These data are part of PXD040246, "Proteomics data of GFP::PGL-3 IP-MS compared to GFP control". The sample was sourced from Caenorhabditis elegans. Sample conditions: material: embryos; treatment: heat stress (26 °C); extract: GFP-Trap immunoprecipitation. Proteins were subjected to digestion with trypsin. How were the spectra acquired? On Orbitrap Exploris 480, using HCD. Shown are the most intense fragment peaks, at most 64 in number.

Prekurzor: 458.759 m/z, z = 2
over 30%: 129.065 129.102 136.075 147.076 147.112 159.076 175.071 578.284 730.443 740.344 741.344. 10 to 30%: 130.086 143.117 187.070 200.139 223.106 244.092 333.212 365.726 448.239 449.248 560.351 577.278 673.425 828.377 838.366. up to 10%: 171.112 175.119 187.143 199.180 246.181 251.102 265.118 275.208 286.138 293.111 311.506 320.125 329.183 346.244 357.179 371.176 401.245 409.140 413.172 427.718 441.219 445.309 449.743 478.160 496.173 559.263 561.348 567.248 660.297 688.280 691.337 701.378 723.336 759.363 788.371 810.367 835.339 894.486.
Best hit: DAGIDVAKK - confident, 99%
Modifications: none
Molecular formula: C39H69N11O14
Monoisotopic mass: 915.5025 Da
Share of listed intensity explained: 31%
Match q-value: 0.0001
Fragment ions:
147.112: y1 +K
275.208: y2 +K
346.244: y3 +A
445.309: y4 +V
560.351: y5 +D
673.425: y6 +I
730.443: y7 +G
365.726: y7^2
401.245: y8^2 +A
187.070: b2 +DA
244.092: b3 +G
357.179: b4 +I
129.102: y1-18
130.086: y1-17
159.076: a2
329.183: a4
286.138: internal GID